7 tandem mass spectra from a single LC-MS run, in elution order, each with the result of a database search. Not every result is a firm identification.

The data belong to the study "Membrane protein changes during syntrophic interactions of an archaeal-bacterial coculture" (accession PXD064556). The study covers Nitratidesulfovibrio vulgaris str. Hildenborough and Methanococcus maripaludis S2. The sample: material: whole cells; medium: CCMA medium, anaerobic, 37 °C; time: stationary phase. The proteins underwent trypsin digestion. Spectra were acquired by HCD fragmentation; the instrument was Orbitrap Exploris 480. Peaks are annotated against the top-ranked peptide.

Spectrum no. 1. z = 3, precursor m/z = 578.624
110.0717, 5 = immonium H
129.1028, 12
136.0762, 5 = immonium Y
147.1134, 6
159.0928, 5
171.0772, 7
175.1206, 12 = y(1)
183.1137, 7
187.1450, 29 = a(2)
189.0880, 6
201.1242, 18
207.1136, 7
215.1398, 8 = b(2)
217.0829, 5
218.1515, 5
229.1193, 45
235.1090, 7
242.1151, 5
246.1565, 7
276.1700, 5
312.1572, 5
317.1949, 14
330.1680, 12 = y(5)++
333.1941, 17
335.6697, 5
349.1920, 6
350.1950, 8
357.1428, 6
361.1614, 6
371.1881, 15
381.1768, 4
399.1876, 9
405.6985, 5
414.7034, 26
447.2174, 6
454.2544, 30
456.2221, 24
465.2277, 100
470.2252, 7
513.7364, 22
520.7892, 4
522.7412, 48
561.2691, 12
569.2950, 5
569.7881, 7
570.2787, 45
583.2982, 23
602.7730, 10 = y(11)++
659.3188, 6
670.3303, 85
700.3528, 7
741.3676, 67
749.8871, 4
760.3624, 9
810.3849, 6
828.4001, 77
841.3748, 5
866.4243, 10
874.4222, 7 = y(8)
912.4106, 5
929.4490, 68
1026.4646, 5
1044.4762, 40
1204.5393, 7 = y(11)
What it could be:
1. TITTISNEGGTSHYPR (confidence 90%)
Monoisotopic mass: 1732.8380 Da
Matched intensity: 9%

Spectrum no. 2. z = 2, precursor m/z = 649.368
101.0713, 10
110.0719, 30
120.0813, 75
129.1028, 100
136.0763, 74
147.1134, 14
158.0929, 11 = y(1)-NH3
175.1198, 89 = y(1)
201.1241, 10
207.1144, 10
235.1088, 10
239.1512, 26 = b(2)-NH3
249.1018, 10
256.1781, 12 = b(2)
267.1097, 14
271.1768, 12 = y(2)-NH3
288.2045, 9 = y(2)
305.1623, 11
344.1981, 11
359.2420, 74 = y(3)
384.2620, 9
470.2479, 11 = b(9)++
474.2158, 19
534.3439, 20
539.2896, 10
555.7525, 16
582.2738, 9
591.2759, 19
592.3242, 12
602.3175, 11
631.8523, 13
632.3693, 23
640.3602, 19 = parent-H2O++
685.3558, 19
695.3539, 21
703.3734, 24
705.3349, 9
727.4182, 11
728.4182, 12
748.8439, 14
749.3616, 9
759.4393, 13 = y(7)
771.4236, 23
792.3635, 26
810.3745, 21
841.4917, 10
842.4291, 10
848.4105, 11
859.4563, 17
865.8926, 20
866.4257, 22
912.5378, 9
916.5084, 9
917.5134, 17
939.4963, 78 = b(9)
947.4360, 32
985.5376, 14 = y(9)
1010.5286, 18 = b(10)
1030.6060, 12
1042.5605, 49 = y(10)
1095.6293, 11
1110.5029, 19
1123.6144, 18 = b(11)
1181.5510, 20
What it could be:
1. VRGPESVVDALR (confidence 99%)
Monoisotopic mass: 1296.7150 Da
Matched intensity: 32%
Likely also present: KSDGTLTYFSSDIAYHDNKYDR (4+, m/z 649.81): b(6) 602.3175, y(5) 695.3539, y(6) 810.3745, b(8) 866.4257, y(7) 947.4360, y(8) 1110.5029

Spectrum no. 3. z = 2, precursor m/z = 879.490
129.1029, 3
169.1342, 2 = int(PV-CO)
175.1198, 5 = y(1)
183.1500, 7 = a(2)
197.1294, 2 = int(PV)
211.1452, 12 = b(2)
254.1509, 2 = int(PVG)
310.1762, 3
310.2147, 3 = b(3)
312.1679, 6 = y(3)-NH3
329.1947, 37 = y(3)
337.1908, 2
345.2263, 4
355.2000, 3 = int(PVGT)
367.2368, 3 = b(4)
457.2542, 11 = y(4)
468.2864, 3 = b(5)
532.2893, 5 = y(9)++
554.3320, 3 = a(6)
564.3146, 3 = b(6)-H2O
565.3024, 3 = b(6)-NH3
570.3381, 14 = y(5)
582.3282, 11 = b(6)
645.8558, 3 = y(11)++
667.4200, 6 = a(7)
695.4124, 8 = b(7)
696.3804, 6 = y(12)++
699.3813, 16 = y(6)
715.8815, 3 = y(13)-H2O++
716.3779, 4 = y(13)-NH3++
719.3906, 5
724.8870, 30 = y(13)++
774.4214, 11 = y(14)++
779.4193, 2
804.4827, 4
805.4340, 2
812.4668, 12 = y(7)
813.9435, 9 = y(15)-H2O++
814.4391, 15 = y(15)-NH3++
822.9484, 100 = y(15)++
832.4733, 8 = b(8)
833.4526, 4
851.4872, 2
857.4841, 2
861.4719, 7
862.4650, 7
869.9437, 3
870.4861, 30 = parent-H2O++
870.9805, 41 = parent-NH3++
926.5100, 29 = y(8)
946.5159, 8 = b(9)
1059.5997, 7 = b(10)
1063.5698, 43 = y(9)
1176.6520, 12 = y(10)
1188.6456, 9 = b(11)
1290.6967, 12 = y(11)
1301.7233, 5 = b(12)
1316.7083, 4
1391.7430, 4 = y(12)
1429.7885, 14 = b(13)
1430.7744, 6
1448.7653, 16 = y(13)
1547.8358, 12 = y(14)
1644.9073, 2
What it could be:
1. IPVGTNLHNIELQPGR (confidence 99%)
Monoisotopic mass: 1756.9584 Da
Matched intensity: 91%

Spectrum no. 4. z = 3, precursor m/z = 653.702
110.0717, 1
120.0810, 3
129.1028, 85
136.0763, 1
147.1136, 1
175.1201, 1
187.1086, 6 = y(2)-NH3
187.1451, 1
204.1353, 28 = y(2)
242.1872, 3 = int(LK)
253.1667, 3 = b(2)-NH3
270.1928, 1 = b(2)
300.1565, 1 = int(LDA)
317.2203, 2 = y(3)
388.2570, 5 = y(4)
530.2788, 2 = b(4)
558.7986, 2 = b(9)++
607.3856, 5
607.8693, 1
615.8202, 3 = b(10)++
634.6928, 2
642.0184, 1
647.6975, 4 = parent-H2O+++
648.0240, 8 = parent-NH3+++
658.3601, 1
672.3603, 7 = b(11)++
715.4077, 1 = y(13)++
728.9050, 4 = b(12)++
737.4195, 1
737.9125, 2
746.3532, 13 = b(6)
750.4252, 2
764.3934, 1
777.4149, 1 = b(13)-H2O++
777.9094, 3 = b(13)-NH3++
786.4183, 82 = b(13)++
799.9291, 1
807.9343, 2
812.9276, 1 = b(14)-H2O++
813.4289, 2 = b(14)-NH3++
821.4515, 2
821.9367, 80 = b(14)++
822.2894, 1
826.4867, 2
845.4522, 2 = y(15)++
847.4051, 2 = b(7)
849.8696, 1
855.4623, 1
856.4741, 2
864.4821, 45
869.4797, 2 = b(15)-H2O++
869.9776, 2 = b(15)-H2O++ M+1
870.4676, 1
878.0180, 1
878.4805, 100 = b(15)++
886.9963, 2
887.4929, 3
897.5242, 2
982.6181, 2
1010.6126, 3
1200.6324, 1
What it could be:
1. IRMETDTIRNLLDALKG (confidence 99%)
Monoisotopic mass: 1958.0619 Da
Matched intensity: 67%

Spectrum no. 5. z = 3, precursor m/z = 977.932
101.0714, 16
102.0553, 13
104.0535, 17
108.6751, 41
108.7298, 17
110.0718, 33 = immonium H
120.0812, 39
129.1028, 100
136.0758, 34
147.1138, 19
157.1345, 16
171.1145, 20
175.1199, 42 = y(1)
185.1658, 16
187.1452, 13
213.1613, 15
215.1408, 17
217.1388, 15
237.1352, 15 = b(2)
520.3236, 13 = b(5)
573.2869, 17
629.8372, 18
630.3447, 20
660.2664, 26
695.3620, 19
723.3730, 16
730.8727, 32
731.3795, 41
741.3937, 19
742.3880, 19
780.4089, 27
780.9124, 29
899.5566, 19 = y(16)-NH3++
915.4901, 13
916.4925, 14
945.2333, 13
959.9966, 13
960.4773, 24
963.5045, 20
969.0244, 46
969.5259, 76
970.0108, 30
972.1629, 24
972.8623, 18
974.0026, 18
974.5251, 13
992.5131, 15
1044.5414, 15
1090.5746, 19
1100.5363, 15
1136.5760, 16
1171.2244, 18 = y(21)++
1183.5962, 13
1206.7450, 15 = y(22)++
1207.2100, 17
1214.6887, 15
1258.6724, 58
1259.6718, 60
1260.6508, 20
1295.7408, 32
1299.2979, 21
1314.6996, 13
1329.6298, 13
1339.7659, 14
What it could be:
1. VHVALAGLDKLVPTLHDALRSLKVLPR (confidence 60%)
2. anything else (confidence 40%)

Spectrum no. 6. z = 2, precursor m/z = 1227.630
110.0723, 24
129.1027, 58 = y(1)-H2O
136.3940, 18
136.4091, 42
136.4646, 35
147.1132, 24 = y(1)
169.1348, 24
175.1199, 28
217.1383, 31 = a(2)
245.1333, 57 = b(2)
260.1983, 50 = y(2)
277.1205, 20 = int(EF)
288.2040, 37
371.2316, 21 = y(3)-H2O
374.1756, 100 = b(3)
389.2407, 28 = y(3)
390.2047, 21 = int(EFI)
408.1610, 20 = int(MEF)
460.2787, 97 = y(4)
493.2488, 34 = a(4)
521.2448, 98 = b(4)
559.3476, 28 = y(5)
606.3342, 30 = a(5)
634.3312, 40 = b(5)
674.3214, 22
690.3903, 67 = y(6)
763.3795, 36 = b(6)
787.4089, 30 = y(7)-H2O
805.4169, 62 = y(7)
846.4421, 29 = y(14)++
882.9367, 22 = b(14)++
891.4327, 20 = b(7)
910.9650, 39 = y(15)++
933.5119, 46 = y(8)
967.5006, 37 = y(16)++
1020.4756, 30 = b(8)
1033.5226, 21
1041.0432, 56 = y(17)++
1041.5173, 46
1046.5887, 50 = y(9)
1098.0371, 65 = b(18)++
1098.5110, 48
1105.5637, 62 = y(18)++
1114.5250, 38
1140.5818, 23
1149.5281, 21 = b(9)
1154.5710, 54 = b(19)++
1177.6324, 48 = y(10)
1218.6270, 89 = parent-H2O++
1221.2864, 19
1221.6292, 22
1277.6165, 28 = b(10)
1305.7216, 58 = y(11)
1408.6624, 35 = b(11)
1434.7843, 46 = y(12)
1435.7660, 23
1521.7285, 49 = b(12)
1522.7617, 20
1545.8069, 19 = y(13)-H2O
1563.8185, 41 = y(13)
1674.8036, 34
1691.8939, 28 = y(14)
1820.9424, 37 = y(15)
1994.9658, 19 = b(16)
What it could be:
1. LMEFIEQEEKMLKDMVAEIK (confidence 99%)
Monoisotopic mass: 2453.2256 Da
Matched intensity: 79%

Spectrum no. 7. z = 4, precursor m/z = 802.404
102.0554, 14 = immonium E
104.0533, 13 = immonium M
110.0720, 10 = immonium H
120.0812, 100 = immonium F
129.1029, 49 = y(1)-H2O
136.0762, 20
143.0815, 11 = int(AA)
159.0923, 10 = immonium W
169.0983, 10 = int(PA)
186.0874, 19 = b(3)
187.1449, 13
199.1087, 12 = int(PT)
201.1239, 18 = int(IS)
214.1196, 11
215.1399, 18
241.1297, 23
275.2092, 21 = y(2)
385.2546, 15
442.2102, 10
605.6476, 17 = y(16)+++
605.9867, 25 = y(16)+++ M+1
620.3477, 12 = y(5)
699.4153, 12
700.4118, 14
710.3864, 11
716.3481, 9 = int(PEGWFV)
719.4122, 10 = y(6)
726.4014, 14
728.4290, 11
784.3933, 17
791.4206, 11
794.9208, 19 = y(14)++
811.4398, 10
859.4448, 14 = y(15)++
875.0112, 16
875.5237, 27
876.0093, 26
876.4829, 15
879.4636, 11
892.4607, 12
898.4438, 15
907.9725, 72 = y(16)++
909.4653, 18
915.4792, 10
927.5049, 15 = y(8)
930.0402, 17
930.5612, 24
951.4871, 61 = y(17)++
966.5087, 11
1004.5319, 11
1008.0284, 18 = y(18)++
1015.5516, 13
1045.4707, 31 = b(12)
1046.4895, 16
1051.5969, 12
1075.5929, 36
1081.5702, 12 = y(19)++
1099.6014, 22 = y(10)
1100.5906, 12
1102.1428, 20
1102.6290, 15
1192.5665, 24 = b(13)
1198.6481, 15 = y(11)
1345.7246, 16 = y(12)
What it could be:
1. AGGMPTPAGTGFFISPEGWFVTAAHVVMDKK (confidence 90%)
Monoisotopic mass: 3205.5729 Da
Matched intensity: 55%